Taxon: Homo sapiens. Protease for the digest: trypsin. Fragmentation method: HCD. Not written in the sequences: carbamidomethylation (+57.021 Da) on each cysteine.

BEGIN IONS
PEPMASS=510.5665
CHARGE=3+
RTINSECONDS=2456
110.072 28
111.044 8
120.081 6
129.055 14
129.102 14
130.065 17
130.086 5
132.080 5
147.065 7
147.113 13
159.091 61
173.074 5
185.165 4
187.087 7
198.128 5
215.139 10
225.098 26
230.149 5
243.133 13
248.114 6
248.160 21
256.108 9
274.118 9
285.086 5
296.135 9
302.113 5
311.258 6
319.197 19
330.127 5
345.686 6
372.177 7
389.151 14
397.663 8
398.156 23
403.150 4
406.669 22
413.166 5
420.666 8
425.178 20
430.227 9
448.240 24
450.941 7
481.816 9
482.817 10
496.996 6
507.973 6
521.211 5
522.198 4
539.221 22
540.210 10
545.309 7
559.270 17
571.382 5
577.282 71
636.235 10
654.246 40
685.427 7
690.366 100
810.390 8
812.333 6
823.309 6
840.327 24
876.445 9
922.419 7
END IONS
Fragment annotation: 147.113 y1 +K, 248.160 y2 +T, 319.197 y3 +A, 448.240 y4 +E, 577.282 y5 +E, 690.366 y6 +I, 345.686 y6++, 876.445 y7 +W, 225.098 b2 +HS, 296.135 b3 +A, 425.178 b4 +E, 539.221 b5 +N, 654.246 b6 +N[Deamidated], 840.327 b7 +W, 420.666 b7++, 129.102 y1-H2O, 130.086 y1-NH3, 230.149 y2-H2O, 430.227 y4-H2O, 559.270 y5-H2O, 521.211 b5-H2O, 522.198 b5-NH3, 636.235 b6-H2O, 812.333 a7, 215.139 int IE-CO, 243.133 int IE, 274.118 int N[Deamidated]W-CO, 302.113 int N[Deamidated]W, 330.127 int EEA, 372.177 int IEE, 110.072 immonium H, 159.091 immonium W
ID: HSAENN[Deamidated]WIEEATK
Estimated confidence: 0.75
Also possible: HSAEN[Deamidated]NWIEEATK, probability 0.20
From protein: Dynein axonemal light chain 1 (DNAL1, Q4LDG9) | Precursor neutral mass: 1528.678 Da